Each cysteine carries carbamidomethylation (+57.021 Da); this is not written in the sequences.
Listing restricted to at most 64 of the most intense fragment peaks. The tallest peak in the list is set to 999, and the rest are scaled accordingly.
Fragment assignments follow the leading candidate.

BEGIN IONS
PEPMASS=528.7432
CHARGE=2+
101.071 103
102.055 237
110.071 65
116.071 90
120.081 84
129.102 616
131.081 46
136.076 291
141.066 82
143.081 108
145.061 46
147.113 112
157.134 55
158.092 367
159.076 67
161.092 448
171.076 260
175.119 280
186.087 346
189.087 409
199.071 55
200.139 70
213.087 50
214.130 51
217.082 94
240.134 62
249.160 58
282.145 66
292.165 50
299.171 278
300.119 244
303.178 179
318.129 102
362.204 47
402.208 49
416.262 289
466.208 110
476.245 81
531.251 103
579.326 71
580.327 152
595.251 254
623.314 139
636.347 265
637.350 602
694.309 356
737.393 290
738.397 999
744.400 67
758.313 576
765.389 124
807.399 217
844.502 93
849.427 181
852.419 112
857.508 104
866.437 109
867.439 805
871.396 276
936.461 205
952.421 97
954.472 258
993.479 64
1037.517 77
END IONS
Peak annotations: 175.119 y1, 466.208 y4, 595.251 y5, 758.313 y6, 871.396 y7, 186.087 b2, 299.171 b3, 214.130 y2-H2O, 402.208 y4-CH4SO, 531.251 y5-CH4SO, 807.399 y7-CH4SO, 282.145 b3-NH3, 158.092 a2, 102.055 imm. E, 136.076 imm. Y
Interpretation: NALYESM(+15.99)GR - very strong, 99%
Modified residues: oxidation on M7; Precursor mass error: +1.2 ppm; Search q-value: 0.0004; Precursor neutral mass: 1055.472 Da

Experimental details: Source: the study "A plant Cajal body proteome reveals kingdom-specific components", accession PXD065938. The sample comes from Nicotiana benthamiana. The sample: material: leaf nuclear fractions and isolated Cajal bodies; extract: fluorescence-activated sorted nuclei and particles, crosslink reversed; method: label-free, Orbitrap Exploris 480, top20 HCD; pooled peak list. Peptides were produced with trypsin as the protease. Processing: isotope clusters collapsed and converted to charge 1; other peaks left as measured.